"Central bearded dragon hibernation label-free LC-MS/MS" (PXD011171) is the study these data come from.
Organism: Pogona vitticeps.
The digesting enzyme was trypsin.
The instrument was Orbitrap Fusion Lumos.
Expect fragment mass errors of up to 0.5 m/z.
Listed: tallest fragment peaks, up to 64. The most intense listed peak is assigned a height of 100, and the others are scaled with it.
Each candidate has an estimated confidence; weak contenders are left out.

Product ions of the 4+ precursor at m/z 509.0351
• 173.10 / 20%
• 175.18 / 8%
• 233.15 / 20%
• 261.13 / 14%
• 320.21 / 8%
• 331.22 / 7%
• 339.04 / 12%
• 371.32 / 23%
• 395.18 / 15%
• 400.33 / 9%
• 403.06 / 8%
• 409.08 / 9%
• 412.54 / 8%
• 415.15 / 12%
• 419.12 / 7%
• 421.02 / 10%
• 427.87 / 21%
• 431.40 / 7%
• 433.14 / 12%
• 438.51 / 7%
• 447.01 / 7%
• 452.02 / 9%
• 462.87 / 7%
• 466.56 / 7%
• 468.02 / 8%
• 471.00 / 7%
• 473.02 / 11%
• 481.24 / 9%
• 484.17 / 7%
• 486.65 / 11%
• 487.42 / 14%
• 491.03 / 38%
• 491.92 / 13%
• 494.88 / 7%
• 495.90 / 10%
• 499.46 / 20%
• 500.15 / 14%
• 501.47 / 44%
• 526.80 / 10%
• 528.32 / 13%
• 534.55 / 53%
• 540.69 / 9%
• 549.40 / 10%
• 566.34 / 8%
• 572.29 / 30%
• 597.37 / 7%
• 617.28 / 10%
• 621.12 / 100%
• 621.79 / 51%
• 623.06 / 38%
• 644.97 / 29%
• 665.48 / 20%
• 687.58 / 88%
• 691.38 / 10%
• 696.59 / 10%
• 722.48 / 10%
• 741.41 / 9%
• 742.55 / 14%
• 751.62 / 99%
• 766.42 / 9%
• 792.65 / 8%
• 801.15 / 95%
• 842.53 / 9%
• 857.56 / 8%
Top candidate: TAFIVKEFNELPAIERR - 99%
Mods: none
Precursor mass error: +0.4 ppm
Matched intensity: 59%
Backbone bonds with an ion: 12 of 16
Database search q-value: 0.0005
Organism: Pogona vitticeps
Explained peaks: b2 (173.10), y1 (175.18), b3 (320.21), y2 (331.22), y6(2+) (371.32), b7(2+) (395.18), b4-H2O (415.15), y7(2+) (427.87), b4 (433.14), y12(3+) (501.47), y13(3+) (534.55), y9(2+) (549.40), y14(3+) (572.29), y15(3+) (621.12), y10(2+) (623.06), y16(3+) (644.97), y11(2+) (687.58), y6 (741.41), y12(2+) (751.62), y13(2+) (801.15), y14(2+) (857.56)